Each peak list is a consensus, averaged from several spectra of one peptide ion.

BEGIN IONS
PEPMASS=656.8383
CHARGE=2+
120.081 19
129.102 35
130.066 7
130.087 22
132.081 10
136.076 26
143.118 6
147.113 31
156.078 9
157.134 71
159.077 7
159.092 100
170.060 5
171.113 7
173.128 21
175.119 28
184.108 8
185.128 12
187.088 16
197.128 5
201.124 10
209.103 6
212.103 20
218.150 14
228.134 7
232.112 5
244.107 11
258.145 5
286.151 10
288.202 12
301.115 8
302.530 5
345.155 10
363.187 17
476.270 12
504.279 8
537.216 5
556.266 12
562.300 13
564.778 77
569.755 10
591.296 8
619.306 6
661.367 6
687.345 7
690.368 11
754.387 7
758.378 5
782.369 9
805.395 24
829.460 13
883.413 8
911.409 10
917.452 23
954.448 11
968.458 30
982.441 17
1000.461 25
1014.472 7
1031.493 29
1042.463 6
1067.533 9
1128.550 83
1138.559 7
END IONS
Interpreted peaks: 754.39 y(7); 917.45 y(8) +Y; 1031.49 y(9) +N; 1128.55 y(10) +P; 564.78 y(10)(2+); 185.13 b(2) +AI; 1014.47 y(9)-NH3; 556.27 y(10)-NH3(2+); 157.13 a(2); 345.16 NVM internal; 136.08 imm Y
Rank 1: AIPNYNVMGLAK + a sodium ion in place of a proton (+21.982 Da) (site open)
Confidence in the match: 90%
Also possible: none
Species: Escherichia coli

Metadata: The sample was sourced from Escherichia coli. Fragmentation = HCD.